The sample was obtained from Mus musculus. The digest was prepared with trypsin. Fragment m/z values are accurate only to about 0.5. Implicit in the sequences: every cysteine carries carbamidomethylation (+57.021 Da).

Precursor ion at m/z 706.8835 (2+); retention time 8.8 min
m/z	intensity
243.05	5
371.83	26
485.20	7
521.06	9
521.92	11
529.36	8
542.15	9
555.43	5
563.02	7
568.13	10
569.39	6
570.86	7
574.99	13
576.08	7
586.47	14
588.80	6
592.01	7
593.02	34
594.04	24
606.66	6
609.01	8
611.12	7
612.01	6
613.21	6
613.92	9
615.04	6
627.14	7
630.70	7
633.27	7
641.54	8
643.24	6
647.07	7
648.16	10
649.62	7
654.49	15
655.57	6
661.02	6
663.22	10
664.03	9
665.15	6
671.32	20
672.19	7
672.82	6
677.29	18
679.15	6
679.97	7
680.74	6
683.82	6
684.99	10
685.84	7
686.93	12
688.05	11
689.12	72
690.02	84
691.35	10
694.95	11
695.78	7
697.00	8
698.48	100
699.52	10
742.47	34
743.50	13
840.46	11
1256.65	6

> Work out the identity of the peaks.
742.47 -> y7+ | 371.83 -> y7++ | 243.05 -> b2+ | 485.20 -> b4+ | 555.43 -> y5-NH3+ | 840.46 -> y8-NH3+ | 671.32 -> b6+ or y6+ | 743.50 -> y7+ isotope

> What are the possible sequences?
NQELADAVLAGRR, 0.98

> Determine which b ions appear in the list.
b2 and b4.

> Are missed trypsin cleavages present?
1: after R12.

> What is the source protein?
Polyamine-modulated factor 1 (Pmf1, Q9CPV5), residues 156 to 168.